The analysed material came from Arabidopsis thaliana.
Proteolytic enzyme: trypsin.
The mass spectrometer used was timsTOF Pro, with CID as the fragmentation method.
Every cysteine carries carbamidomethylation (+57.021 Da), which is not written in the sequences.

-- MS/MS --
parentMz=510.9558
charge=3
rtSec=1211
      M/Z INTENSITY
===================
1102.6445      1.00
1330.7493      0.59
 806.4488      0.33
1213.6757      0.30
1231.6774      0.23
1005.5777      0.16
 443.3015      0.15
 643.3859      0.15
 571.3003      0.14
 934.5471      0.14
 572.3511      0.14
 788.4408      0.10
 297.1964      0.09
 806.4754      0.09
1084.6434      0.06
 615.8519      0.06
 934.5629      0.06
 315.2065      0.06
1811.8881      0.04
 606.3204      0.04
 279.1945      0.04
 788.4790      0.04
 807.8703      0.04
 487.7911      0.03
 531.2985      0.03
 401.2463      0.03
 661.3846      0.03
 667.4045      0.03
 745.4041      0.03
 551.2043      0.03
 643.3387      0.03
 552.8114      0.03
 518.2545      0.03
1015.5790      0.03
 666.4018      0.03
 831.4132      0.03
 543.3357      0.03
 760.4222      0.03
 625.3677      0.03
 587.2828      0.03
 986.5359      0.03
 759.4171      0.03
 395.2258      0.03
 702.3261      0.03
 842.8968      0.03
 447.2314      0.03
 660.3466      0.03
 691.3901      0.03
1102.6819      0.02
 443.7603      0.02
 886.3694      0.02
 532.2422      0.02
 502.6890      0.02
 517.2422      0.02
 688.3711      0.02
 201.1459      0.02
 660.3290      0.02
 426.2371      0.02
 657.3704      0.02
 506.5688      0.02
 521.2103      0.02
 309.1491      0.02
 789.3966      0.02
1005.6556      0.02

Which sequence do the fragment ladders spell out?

Given a precursor m/z of 510.9558 and a charge of 3+, the neutral mass equals 1529.846 Da.

y ladder as read from the C-terminus, with water plus a proton (19.018) as the base:
y 315.2065: +296.1887 = unidentified residues
y 443.3015: +128.0950 = K
y 572.3511: +129.0496 = E
y 643.3859: +71.0348 = A
y 806.4488: +163.0629 = Y
y 934.5471: +128.0983 = K
y 1005.5777: +71.0306 = A
y 1102.6445: +97.0668 = P
y 1231.6774: +129.0329 = E
y 1330.7493: +99.0719 = V
MH+ exceeds the last y ion by 200.10, corresponding to maybe L/I + S, or T + V; order not shown

Partial sequence: (200.10 Da)VEPAKYAEK(296.1887 Da).

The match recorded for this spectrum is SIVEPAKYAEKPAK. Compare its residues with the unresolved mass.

200.10: SI, 200.116 by calculation
296.1887: PAK, 296.185 by calculation
The peptide's calculated mass is 1529.845 Da.

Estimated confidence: confident
Fragment ions: 297.1964 y3-H2O, 315.2065 y3, 426.2371 int. EPAK, 443.3015 y4, 531.2985 int. PAKYA, 572.3511 y5, 625.3677 y6-H2O, 643.3859 y6, 657.3704 b12(2+), 660.3466 int. PAKYAE, 788.4408 y7-H2O, 806.4488 y7, 934.5471 y8, 1005.5777 y9, 1084.6434 y10-H2O, 1102.6445 y10, 1213.6757 y11-H2O, 1231.6774 y11, 1330.7493 y12